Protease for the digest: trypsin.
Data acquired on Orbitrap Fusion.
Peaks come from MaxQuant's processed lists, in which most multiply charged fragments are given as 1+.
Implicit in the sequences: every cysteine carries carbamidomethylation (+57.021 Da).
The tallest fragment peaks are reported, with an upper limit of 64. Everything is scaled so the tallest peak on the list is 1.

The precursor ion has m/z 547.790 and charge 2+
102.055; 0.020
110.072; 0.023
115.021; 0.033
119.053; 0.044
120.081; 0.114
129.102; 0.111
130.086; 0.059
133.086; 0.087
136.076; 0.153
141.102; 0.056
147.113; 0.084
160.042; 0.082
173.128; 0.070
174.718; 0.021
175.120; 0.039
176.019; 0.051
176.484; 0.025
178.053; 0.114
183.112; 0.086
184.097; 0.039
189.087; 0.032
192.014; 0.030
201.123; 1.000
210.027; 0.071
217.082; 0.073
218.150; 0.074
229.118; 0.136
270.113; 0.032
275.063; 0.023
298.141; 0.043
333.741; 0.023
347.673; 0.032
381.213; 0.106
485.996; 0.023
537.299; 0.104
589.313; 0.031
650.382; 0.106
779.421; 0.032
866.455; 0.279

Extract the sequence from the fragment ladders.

The neutral mass calculated from the precursor m/z 547.790 and charge 2+ is 1093.565 Da.

y series, read from the C-terminus, starting from water plus a proton (19.018):
y1 147.113: +128.095 = K
y2 218.150: +71.037 = A
y3 381.213: +163.063 = Y
y ion 537.299: +156.086 = maybe R, or G + V; order not shown
y ion 650.382: +113.083 = L/I
y ion 779.421: +129.039 = E
y ion 866.455: +87.034 = S
From the end of the y ladder to the whole peptide (MH+): 228.12 = maybe D + L/I, or E + V; order not shown

That gives (228.12 Da)SEL(156.086 Da)YAK; these steps do not settle the rest. Leu and Ile weigh the same, so both are written L.

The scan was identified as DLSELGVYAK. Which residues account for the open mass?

- DL: calculated 228.111, observed 228.12
- GV: calculated 156.090, observed 156.086
Its calculated mass is 1093.566 Da, and the precursor gives 1093.565.

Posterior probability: 0.99
Peaks accounted for:
  102.06 immonium E
  129.10 y1-H2O
  130.09 y1-NH3
  136.08 immonium Y
  147.11 y1
  189.09 internal SE-CO
  201.12 a2
  217.08 internal SE
  218.15 y2
  229.12 b2
  298.14 b3-H2O
  381.21 y3
  537.30 y5
  650.38 y6
  779.42 y7
  866.46 y8